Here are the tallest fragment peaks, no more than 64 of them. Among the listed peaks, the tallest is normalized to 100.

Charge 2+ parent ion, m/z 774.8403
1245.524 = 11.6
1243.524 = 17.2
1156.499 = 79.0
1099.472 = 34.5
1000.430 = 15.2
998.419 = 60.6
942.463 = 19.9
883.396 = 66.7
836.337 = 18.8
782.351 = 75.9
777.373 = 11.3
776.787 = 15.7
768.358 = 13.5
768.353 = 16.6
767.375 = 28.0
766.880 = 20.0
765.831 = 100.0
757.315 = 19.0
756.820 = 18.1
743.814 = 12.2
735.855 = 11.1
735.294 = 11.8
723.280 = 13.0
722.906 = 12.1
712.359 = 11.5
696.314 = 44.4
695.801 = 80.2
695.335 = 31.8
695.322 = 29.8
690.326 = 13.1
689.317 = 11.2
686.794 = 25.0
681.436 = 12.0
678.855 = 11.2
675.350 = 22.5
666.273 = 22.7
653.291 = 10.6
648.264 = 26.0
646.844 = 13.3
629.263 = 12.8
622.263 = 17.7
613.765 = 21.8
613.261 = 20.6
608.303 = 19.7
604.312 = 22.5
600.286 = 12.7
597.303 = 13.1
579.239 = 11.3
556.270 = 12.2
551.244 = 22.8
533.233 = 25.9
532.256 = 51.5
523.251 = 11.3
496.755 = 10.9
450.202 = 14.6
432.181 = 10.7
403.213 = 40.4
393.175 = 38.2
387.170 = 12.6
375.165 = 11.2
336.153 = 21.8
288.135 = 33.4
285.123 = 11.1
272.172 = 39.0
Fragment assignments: 272.172 (y2), 288.135 (b3-H2O), 336.153 (int. TFS), 375.165 (b4-H2O), 393.175 (b4), 403.213 (y3), 432.181 (b5-H2O), 450.202 (b5), 523.251 (a6), 532.256 (y4), 533.233 (b6-H2O), 551.244 (b6), 613.261 (y11-H2O 2+), 613.765 (y11-H2O 2+ 13C), 622.263 (y11 2+), 648.264 (b7-H2O), 666.273 (b7), 686.794 (y12-H2O 2+), 695.322 (y5), 695.801 (y12 2+), 765.831 (precursor-H2O 2+), 782.351 (y6), 836.337 (b9-H2O), 883.396 (y7), 998.419 (y8), 1099.472 (y9), 1156.499 (y10), 1243.524 (y11)
Leading candidate: GTFSGTDTSYEMPR (prob. 99%)
Modifications: none | Elemental formula: C65H97N17O25S | Error: +6.3 ppm | Explained intensity: 64% | Cleavages seen: 11 of 13 | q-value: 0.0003 | Neutral mass: 1547.666 Da

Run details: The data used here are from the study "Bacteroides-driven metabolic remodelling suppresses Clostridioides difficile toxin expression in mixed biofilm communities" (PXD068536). Sample origin: Phocaeicola dorei CL02T00C15. Experimental condition: strain: CL02T00C15; medium: SAB+ broth. Proteolysis: trypsin. Spectrometer: timsTOF Pro.